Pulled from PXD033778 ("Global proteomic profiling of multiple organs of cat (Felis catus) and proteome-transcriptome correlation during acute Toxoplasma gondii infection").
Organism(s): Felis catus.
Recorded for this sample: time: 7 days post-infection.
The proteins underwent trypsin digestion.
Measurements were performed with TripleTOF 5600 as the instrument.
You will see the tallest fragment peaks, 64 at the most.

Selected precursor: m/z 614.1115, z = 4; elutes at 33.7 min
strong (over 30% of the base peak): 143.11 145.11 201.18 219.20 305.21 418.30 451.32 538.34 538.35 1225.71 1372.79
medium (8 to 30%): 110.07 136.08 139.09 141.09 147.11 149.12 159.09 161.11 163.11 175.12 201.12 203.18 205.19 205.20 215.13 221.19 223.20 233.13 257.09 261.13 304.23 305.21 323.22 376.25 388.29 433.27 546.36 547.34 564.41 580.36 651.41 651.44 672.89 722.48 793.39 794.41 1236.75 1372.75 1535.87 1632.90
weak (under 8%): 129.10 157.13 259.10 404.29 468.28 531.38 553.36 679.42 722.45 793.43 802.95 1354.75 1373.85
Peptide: [iTRAQ8plex]-LEMDK[iTRAQ8plex]FPYVALSK[iTRAQ8plex]
Confidence in the match: 99%
Other possibilities: none
PTMs: an iTRAQ 8-plex tag on the N-terminus, an iTRAQ 8-plex tag on K5 and an iTRAQ 8-plex tag on K13
Mass error: +0.0 ppm
Explained intensity: 33%
Bonds covered: 9 of 12
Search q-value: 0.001
Taxon: Felis catus
Precursor neutral mass: 2452.417 Da
Annotated peaks:
imm(Y)	136.08
cleaved tag	305.21
b1	418.30
y1	451.32
y2	538.35
b2	547.34
y3	651.44
y4	722.48
b5	1225.71
b6-H2O	1354.75
b6	1372.79
b8	1632.90